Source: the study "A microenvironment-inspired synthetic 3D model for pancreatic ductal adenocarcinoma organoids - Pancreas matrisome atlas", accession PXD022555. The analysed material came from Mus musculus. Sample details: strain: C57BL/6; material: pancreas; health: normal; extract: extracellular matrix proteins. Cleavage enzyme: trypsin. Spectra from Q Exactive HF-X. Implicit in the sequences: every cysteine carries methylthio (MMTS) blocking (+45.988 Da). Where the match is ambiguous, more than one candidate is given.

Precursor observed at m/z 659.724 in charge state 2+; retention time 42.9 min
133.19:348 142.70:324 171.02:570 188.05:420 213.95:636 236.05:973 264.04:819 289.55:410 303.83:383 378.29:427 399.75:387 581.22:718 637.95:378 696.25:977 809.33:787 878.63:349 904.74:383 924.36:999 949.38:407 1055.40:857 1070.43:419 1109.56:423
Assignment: NCMDIDECQR, probability 99%
PTMs: only the fixed ones | Explained intensity: 43% | Bonds covered: 5 of 9 | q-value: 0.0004 | Species: Mus musculus | Precursor neutral mass: 1317.433 Da | Order not fixed by the main ion series: N1-C2, E7-R10
Fragment annotation: y7 (924.36); y5 (696.25); a2 (236.05); y8 (1055.40); y6 (809.33); y4 (581.22)